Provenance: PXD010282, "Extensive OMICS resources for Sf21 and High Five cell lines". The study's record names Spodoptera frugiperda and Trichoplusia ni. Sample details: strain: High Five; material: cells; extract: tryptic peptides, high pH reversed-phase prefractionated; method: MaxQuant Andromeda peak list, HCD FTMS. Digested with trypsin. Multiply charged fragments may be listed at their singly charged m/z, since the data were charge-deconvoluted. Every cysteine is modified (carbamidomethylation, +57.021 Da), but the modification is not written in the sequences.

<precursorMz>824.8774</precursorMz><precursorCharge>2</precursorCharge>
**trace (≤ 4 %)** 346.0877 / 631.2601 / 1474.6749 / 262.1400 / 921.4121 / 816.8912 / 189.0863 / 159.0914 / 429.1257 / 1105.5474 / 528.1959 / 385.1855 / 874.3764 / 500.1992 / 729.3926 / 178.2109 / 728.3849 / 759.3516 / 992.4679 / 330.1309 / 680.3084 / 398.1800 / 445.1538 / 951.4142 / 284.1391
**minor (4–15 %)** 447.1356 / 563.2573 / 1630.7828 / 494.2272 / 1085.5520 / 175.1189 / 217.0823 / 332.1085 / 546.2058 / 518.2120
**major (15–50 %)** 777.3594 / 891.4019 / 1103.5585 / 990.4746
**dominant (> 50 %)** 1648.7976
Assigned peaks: [(159.0914, "W immonium"), (189.0863, "a2"), (217.0823, "b2"), (262.1400, "y2"), (284.1391, "int(PW)"), (330.1309, "int(DDV)"), (332.1085, "b3"), (346.0877, "int(DDD)"), (385.1855, "int(PWT)"), (398.1800, "int(NPW)"), (429.1257, "b4-H2O"), (445.1538, "int(DDDV)"), (447.1356, "b4"), (494.2272, "y4"), (518.2120, "a5"), (528.1959, "b5-H2O"), (546.2058, "b5"), (680.3084, "y5"), (759.3516, "y6-H2O"), (777.3594, "y6"), (874.3764, "y7-NH3"), (891.4019, "y7"), (990.4746, "y8"), (1085.5520, "y9-H2O"), (1103.5585, "y9")]
Candidate: TDDDVLVNPWTMDK
How sure: 0.99
Chemical formula: C71H109N17O26S
Error: -2.9 ppm
Intensity explained: 52%
Backbone bonds with an ion: 10 of 13
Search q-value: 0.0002
Protein: Hexosyltransferase (LOC113494415, A0A7E5VJS7)
Taxon: Trichoplusia ni
Measured neutral mass: 1647.740 Da
Order taken from the database: T1-D2, T11-M12, D13-K14